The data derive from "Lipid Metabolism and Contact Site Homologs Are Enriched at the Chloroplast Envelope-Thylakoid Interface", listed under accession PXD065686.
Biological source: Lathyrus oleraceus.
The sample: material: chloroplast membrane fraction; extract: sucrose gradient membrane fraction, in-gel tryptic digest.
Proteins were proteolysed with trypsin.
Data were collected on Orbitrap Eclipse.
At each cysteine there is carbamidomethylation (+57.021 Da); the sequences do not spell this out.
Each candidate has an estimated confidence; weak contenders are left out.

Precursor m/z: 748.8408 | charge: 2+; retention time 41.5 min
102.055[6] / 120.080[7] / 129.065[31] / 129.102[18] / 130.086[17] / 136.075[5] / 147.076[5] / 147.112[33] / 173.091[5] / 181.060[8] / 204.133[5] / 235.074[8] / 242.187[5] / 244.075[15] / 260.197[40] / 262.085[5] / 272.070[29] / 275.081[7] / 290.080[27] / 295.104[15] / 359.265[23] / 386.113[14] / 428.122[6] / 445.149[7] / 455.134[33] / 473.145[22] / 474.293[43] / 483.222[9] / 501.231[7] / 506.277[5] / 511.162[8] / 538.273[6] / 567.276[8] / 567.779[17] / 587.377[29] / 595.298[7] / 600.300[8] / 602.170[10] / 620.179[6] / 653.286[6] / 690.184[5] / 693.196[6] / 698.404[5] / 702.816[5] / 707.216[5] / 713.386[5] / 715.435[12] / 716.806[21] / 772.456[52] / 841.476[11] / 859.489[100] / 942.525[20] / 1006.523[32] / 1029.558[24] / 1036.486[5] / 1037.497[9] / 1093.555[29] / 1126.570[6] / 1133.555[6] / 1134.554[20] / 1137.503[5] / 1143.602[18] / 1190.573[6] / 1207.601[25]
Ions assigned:
y1+ +K: 147.112
y2+ +L: 260.197
y3+ +V: 359.265
y4+ +D: 474.293
y5+ +L: 587.377
y6+ +Q: 715.435
y7+ +G: 772.456
y8+ +S: 859.489
y9+ +M(ox): 1006.523
y10+ +S: 1093.555
y11+ +N: 1207.601
b2+ +EC: 290.080
y1-H2O+: 129.102
y1-NH3+: 130.086
y2-H2O+: 242.187
y6-NH3+: 698.404
y8-H2O+: 841.476
y9-CH4SO+: 942.525
y10-CH4SO+: 1029.558
y10-H2O++: 538.273
y11-CH4SO+: 1143.602
y11-NH3+: 1190.573
y11-H2O++: 595.298
b2-H2O+: 272.070
b3-H2O+: 386.113
b4-H2O+: 473.145
b5-H2O+: 620.179
b6-H2O+: 707.216
a1+: 102.055
a2+: 262.085
internal SM(ox): 235.074
internal CN: 275.081
Top hit: ECNSM(ox)SGQLDVLK
Posterior probability: 99%
Modified residues: oxidation on M5
Formula: C59H101N17O24S2
Calculated mass: 1495.6647 Da
Error: +1.6 ppm
Share of listed intensity explained: 69%
Bonds covered: 11 of 12
Source protein: Rab-GAP TBC domain-containing protein (KIW84_061009, A0A9D5A639)
Observed mass: 1495.667 Da
Residues the ladder does not order: E1-C2